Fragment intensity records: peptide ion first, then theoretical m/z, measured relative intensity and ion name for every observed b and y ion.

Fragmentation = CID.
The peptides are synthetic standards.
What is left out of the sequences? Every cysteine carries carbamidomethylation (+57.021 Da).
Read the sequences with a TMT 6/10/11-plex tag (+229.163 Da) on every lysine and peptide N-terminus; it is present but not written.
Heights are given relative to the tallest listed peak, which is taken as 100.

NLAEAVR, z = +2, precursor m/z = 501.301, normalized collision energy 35
175.1190, 35 <y1>; 274.1874, 3 <y2>; 344.2131, 23 <b1>; 345.2245, 73 <y3>; 457.2972, 25 <b2>; 474.2671, 8 <y4>; 528.3343, 24 <b3>; 545.3042, 18 <y5>; 657.3769, 100 <b4>; 658.3882, 53 <y6>;
728.4140, 85 <b5>; 827.4824, 48 <b6>

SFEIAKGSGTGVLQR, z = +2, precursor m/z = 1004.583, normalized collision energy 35
303.1775, 2 <y2>; 317.2022, 7 <b1>; 416.2616, 9 <y3>; 437.7407, 1 <y9++>; 464.2707, 13 <b2>; 515.3300, 4 <y4>; 572.3515, 13 <y5>; 593.3132, 76 <b3>; 596.3605, 2 <b7++>; 616.3696, 13 <y10++>;
639.8765, 2 <b8++>; 651.8882, 19 <y11++>; 668.3873, 4 <b9++>; 673.3992, 8 <y6>; 706.3973, 48 <b4>; 708.4302, 62 <y12++>; 718.9111, 6 <b10++>; 730.4206, 34 <y7>; 747.4219, 19 <b11++>; 772.9515, 8 <y13++>;
777.4344, 29 <b5>; 796.9561, 31 <b12++>; 817.4526, 22 <y8>; 846.4857, 32 <y14++>; 853.4981, 48 <b13++>; 874.4741, 100 <y9>; 917.5273, 54 <b14++>; 1134.6923, 77 <b6>; 1191.7137, 17 <b7>; 1231.7321, 52 <y10>;
1278.7458, 21 <b8>; 1302.7692, 69 <y11>; 1335.7672, 10 <b9>; 1415.8531, 50 <y12>; 1436.8149, 12 <b10>; 1493.8364, 8 <b11>; 1544.8958, 20 <y13>; 1592.9048, 21 <b12>; 1691.9642, 15 <y14>; 1705.9889, 14 <b13>;
1834.0475, 59 <b14>

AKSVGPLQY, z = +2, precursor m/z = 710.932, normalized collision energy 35
310.1397, 2 <y2>; 423.2238, 6 <y3>; 451.2972, 8 <b5++>; 499.8236, 5 <b6++>; 520.2766, 3 <y4>; 556.3656, 34 <b7++>; 577.2980, 4 <y5>; 620.3949, 100 <b8++>; 658.4652, 4 <b2>; 676.3665, 1 <y6>;
745.4973, 5 <b3>; 844.5657, 12 <b4>; 901.5871, 10 <b5>; 1111.7240, 8 <b7>; 1120.6564, 2 <y8>

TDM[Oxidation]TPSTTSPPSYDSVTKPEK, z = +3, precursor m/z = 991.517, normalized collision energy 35
331.2179, 3 <b1>; 376.2757, 20 <y1>; 446.2448, 33 <b2>; 480.3181, 7 <y4++>; 530.8420, 20 <y5++>; 580.3762, 10 <y6++>; 602.3711, 63 <y3>; 623.8922, 90 <y7++>; 681.4056, 3 <y8++>; 694.3279, 13 <b4>;
762.9373, 7 <y9++>; 806.4534, 3 <y10++>; 854.9797, 10 <y11++>; 878.4127, 7 <b6>; 903.5061, 100 <y12++>; 947.0221, 43 <y13++>; 959.6290, 80 <y4>; 979.4604, 10 <b7>; 1048.0698, 7 <y15++>; 1060.6766, 20 <y5>;
1080.5081, 7 <b8>; 1091.5858, 7 <y16++>; 1140.1122, 53 <y17++>; 1159.7451, 3 <y6>; 1167.5400, 30 <b9>; 1186.0906, 63 <b18++>; 1190.6360, 10 <y18++>; 1246.7771, 20 <y7>; 1264.1537, 7 <y19++>; 1264.5929, 27 <b10>;
1299.1383, 20 <b20++>; 1361.8041, 3 <y8>; 1708.9521, 7 <y11>; 1726.7679, 20 <b14>; 1806.0049, 10 <y12>

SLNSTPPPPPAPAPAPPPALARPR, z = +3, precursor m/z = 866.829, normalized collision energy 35
272.1717, 2 <y2>; 317.2022, 6 <b1>; 390.7456, 9 <y7++>; 428.2728, 1 <y3>; 439.2720, 12 <y8++>; 499.3099, 2 <y4>; 544.3292, 18 <b3>; 612.3940, 3 <y5>; 631.3613, 23 <b4>; 655.8882, 47 <y13++>;
683.4311, 2 <y6>; 691.4068, 2 <y14++>; 732.4089, 100 <b5>; 739.9332, 4 <y15++>; 780.4839, 21 <y7>; 788.4595, 1 <y16++>; 829.4617, 8 <b6>; 836.9859, 29 <y17++>; 877.5366, 14 <y8>; 885.5123, 14 <y18++>;
926.5145, 17 <b7>; 934.0387, 71 <y19++>; 974.5894, 45 <y9>; 984.5625, 8 <y20++>; 1023.5672, 5 <b8>; 1028.0785, 9 <y21++>; 1045.6265, 6 <y10>; 1120.6200, 3 <b9>; 1141.6421, 16 <y23++>; 1142.6793, 48 <y11>;
1164.1573, 5 <b22++>; 1213.7164, 12 <y12>; 1217.6727, 1 <b10>; 1288.7098, 27 <b11>; 1310.7692, 26 <y13>; 1381.8063, 3 <y14>; 1456.7998, 6 <b13>; 1478.8590, 10 <y15>; 1575.9119, 7 <y16>; 1624.8896, 6 <b15>;
1672.9646, 3 <y17>

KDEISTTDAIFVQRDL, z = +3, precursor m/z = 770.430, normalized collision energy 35
294.2177, 1 <b1++>; 315.6821, 3 <y5++>; 351.7312, 23 <b2++>; 403.2299, 2 <y3>; 416.2525, 22 <b3++>; 472.7945, 9 <b4++>; 516.3105, 7 <b5++>; 531.2885, 5 <y4>; 566.8344, 7 <b6++>; 587.4281, 2 <b1>;
617.3582, 5 <b7++>; 630.3569, 9 <y5>; 639.8381, 1 <y11++>; 674.8716, 100 <b8++>; 683.3541, 3 <y12++>; 702.4550, 6 <b2>; 710.3902, 68 <b9++>; 739.8961, 1 <y13++>; 777.4254, 15 <y6>; 831.4976, 3 <b3>;
840.4664, 18 <b11++>; 890.0007, 4 <b12++>; 890.5094, 14 <y7>; 944.5817, 3 <b4>; 954.0300, 3 <b13++>; 961.5466, 29 <y8>; 1031.6138, 2 <b5>; 1076.5735, 30 <y9>; 1177.6212, 6 <y10>; 1278.6688, 3 <y11>;
1348.7361, 1 <b8>; 1365.7009, 6 <y12>; 1478.7849, 2 <y13>; 1607.8275, 4 <y14>

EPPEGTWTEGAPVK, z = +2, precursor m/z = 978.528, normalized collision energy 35
359.2128, 12 <b1>; 376.2757, 8 <y1>; 456.2656, 1 <b2>; 475.3441, 1 <y2>; 572.3969, 22 <y3>; 643.4340, 3 <y4>; 682.3609, 6 <b4>; 700.4555, 13 <y5>; 750.8984, 3 <y12++>; 799.4248, 100 <y13++>;
829.4981, 4 <y6>; 840.4301, 3 <b6>; 930.5458, 6 <y7>; 1026.5094, 6 <b7>; 1116.6251, 4 <y8>; 1127.5570, 2 <b8>; 1217.6727, 1 <y9>; 1256.5996, 6 <b9>; 1274.6942, 7 <y10>; 1313.6211, 3 <b10>;
1384.6582, 12 <b11>; 1500.7896, 2 <y12>; 1580.7794, 4 <b13>; 1597.8423, 19 <y13>

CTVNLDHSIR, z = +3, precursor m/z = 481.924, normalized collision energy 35
175.1190, 10 <y1>; 256.6506, 59 <y4++>; 288.2030, 11 <y2>; 314.1641, 17 <y5++>; 370.7061, 20 <y6++>; 375.2350, 57 <y3>; 390.2009, 11 <b1>; 427.7276, 30 <y7++>; 477.2618, 1 <y8++>; 491.2485, 49 <b2>;
512.2939, 100 <y4>; 527.7856, 5 <y9++>; 535.2686, 18 <b7++>; 578.7845, 15 <b8++>; 590.3170, 57 <b3>; 627.3209, 76 <y5>; 635.3266, 6 <b9++>; 704.3599, 73 <b4>; 740.4050, 25 <y6>; 817.4440, 9 <b5>;
854.4479, 31 <y7>; 932.4709, 33 <b6>

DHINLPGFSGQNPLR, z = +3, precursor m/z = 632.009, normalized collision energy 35
288.2030, 1 <y2>; 298.1737, 1 <b3++>; 342.6930, 1 <y6++>; 345.1971, 2 <b1>; 355.1952, 49 <b4++>; 385.2558, 5 <y3>; 386.2090, 1 <y7++>; 411.7372, 32 <b5++>; 459.7432, 1 <y8++>; 460.2636, 7 <b6++>;
482.2561, 11 <b2>; 488.2540, 10 <y9++>; 499.2987, 5 <y4>; 536.7803, 100 <y10++>; 562.3085, 14 <b8++>; 593.3224, 14 <y11++>; 595.3401, 10 <b3>; 605.8245, 14 <b9++>; 650.3439, 5 <y12++>; 684.3787, 17 <y6>;
698.3646, 5 <b11++>; 706.8859, 2 <y13++>; 709.3831, 10 <b4>; 755.3860, 8 <b12++>; 771.4108, 20 <y7>; 775.4153, 3 <y14++>; 803.9124, 2 <b13++>; 822.4671, 49 <b5>; 860.4544, 9 <b14++>; 918.4792, 7 <y8>;
919.5199, 3 <b6>; 975.5007, 10 <y9>; 976.5413, 3 <b7>; 1072.5535, 35 <y10>; 1185.6375, 1 <y11>

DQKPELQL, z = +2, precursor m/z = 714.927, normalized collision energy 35
345.1971, 20 <b1>; 464.2868, 2 <b4++>; 473.2557, 4 <b2>; 528.8081, 52 <b5++>; 585.3502, 35 <b6++>; 599.3399, 8 <y5>; 649.3795, 100 <b7++>; 830.5136, 14 <b3>; 956.5978, 5 <y6>; 1056.6090, 3 <b5>;
1084.6564, 11 <y7>; 1169.6930, 7 <b6>

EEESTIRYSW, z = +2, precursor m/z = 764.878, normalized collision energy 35
292.1292, 12 <y2>; 359.2128, 29 <b1>; 488.2554, 50 <b2>; 537.7851, 88 <b7++>; 611.2936, 17 <y4>; 617.2980, 71 <b3>; 619.3167, 25 <b8++>; 662.8328, 100 <b9++>; 704.3300, 25 <b4>; 724.3777, 12 <y5>;
805.3777, 62 <b5>; 825.4254, 12 <y6>; 912.4574, 79 <y7>; 918.4617, 38 <b6>; 1041.5000, 58 <y8>; 1074.5629, 4 <b7>; 1170.5426, 50 <y9>

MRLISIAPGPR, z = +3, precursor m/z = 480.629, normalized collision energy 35
175.1190, 9 <y1>; 213.6266, 18 <y4++>; 249.1452, 2 <y5++>; 259.1595, 39 <b2++>; 272.1717, 7 <y2>; 315.7016, 12 <b3++>; 329.1932, 10 <y3>; 361.2107, 6 <b1>; 372.2436, 10 <b4++>; 415.7596, 28 <b5++>;
426.2459, 100 <y4>; 462.2873, 3 <y9++>; 472.3016, 24 <b6++>; 497.2831, 42 <y5>; 507.8202, 86 <b7++>; 517.3118, 4 <b2>; 540.3378, 3 <y10++>; 556.3466, 13 <b8++>; 584.8573, 75 <b9++>; 610.3671, 19 <y6>;
633.3837, 14 <b10++>; 697.3992, 31 <y7>; 743.4799, 2 <b4>; 810.4832, 8 <y8>; 830.5120, 2 <b5>; 923.5673, 6 <y9>; 943.5960, 4 <b6>; 1014.6331, 7 <b7>; 1168.7074, 2 <b9>

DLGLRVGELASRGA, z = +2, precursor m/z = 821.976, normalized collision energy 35
303.1775, 1 <y3>; 345.1971, 6 <b1>; 430.2352, 1 <y9++>; 458.2812, 2 <b2>; 515.3027, 4 <b3>; 574.3307, 2 <y6>; 593.3386, 1 <y12++>; 628.3867, 6 <b4>; 649.8806, 100 <y13++>; 670.8904, 2 <b11++>;
760.3948, 2 <y8>; 784.4879, 2 <b5>; 859.4632, 2 <y9>; 1015.5643, 1 <y10>; 1185.6698, 2 <y12>; 1298.7539, 4 <y13>; 1340.7736, 2 <b11>